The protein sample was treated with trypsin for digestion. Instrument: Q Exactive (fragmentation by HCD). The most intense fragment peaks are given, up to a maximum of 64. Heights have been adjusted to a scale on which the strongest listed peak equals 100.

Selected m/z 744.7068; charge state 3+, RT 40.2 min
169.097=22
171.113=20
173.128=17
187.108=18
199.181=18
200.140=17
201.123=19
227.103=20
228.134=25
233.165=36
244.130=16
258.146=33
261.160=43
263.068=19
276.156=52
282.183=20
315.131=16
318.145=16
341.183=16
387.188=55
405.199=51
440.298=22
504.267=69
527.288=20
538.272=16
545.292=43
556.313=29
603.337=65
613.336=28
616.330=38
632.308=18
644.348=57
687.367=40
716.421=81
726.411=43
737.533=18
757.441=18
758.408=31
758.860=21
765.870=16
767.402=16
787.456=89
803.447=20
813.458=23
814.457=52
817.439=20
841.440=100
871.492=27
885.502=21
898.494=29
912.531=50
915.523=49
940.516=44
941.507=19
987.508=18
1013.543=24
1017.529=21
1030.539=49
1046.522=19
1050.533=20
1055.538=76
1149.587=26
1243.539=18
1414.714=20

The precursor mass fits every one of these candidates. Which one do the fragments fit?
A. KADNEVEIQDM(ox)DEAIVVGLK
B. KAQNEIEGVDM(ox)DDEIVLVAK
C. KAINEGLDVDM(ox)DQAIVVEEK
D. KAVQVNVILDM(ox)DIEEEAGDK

C (KAINEGLDVDM(ox)DQAIVVEEK).

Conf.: 99%
Fragment ions: y2 = 276.156; y3 = 405.199; y4 = 504.267; y5 = 603.337; y6 = 716.421; y7 = 787.456; y8 = 915.523; y9 = 1030.539; b2 = 200.140; b5 = 556.313; b6 = 613.336; b7 = 726.411; b8 = 841.440; b9 = 940.516; b10 = 1055.538; b14^2+ = 758.860; y2-H2O = 258.146; y3-H2O = 387.188; y8-NH3 = 898.494; internal GL = 171.113; internal IN = 228.134; internal DM(ox) = 263.068; internal DQA = 315.131